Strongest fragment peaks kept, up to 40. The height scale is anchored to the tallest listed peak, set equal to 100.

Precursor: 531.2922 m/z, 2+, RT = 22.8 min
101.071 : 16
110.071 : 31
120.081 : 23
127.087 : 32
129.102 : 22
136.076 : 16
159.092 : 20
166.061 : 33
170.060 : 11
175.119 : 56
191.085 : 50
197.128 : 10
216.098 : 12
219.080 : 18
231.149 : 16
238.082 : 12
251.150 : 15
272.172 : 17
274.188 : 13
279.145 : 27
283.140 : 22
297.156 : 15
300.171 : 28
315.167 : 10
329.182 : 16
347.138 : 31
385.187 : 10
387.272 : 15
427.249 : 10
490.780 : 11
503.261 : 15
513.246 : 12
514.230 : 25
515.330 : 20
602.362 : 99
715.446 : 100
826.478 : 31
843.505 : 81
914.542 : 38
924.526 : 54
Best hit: M(ox)AQLSQLVR [99%]
Monoisotopic mass: 1060.5699 Da
Mass error: -0.1 ppm
Share of listed intensity explained: 57%
Source protein: Vinculin (O3P69_016354, A0AAW0TDW0)
Taxon: Scylla paramamosain
Neutral mass: 1060.570 Da
Peak annotations: y6 (715.446); y5 (602.362); y7 (843.505); y1 (175.119); a2 (191.085); y8 (914.542); y7-NH3 (826.478); b3 (347.138); b3-CH4SO (283.140); y4 (515.330); b2 (219.080); immonium Q (101.071); internal QLS (329.182); y3 (387.272); y2 (274.188); internal SQ (216.098)

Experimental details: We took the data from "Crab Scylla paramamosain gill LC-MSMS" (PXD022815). Organism(s): Scylla paramamosain. Proteolytic enzyme: trypsin. Peptides were fragmented with HCD and the spectra were recorded on Orbitrap Fusion Lumos.